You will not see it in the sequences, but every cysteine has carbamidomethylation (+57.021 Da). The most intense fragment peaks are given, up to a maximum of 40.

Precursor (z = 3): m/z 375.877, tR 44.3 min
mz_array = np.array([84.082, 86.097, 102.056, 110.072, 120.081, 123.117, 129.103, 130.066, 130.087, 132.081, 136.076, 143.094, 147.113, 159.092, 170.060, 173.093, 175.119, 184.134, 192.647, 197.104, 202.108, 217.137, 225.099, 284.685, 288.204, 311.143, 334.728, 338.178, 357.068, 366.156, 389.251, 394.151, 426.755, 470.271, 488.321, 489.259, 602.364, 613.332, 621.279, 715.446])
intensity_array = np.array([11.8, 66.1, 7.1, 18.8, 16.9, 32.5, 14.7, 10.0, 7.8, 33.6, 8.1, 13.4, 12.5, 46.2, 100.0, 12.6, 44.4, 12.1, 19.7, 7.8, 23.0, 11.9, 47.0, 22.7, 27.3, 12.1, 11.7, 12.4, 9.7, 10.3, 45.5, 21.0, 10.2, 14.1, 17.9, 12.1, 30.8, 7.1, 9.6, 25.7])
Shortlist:
1. WSHLNVTLR (confidence 0.99)
Mods: none | Share of listed intensity explained: 48% | Bonds covered: 8 of 8 | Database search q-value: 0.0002 | Protein match: 50S ribosomal protein L22 (Esi_0201_0001, D8LI12) | Species: Ectocarpus siliculosus
Peak identities: 86.097 -> Imm-L/I, 110.072 -> Imm-H, 159.092 -> Imm-W, 175.119 -> y1, 197.104 -> int. SH-28, 225.099 -> int. SH, 288.204 -> y2, 311.143 -> b5-17(2+), 389.251 -> y3, 426.755 -> y7(2+), 470.271 -> y8(2+), 488.321 -> y4, 602.364 -> y5, 621.279 -> b5-17, 715.446 -> y6

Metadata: The biological material was derived from Ectocarpus siliculosus. Protease: trypsin. Recorded with HCD fragmentation (instrument: Q Exactive HF-X).